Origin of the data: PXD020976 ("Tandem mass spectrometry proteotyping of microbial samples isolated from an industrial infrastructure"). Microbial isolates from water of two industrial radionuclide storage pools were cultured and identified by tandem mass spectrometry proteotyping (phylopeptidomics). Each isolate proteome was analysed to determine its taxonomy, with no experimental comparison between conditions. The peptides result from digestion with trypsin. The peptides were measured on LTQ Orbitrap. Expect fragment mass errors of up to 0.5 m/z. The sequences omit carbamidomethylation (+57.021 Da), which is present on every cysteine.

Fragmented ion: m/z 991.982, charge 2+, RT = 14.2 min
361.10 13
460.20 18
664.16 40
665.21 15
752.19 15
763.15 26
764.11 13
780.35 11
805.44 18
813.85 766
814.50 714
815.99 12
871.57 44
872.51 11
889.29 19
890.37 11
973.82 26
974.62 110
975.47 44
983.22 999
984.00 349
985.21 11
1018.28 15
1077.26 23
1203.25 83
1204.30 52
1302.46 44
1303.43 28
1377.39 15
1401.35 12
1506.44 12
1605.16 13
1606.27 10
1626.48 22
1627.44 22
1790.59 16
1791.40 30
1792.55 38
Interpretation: QLDPQVVGQEHYEVADR
Estimated confidence: almost certain, 99%
Mods: none
Elemental formula: C85H131N25O30
Calculated mass: 1981.9494 Da
Share of listed intensity explained: 60%
Bonds covered: 7 of 16
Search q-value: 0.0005
Labelled peaks:
m/z 361.10: y3+
m/z 460.20: y4+
m/z 889.29: y7+
m/z 1203.25: y10+
m/z 1302.46: y11+
m/z 1626.48: y14+
m/z 813.85: y14++
m/z 871.57: y15++
m/z 664.16: b6-NH3+
m/z 763.15: b7-NH3+
m/z 1077.26: b10-NH3+
m/z 983.22: precursor-H2O++
m/z 665.21: b6-NH3+ isotope
m/z 764.11: b7-NH3+ isotope
m/z 890.37: y7+ isotope
m/z 1204.30: y10+ isotope
m/z 1303.43: y11+ isotope
m/z 1627.44: y14+ isotope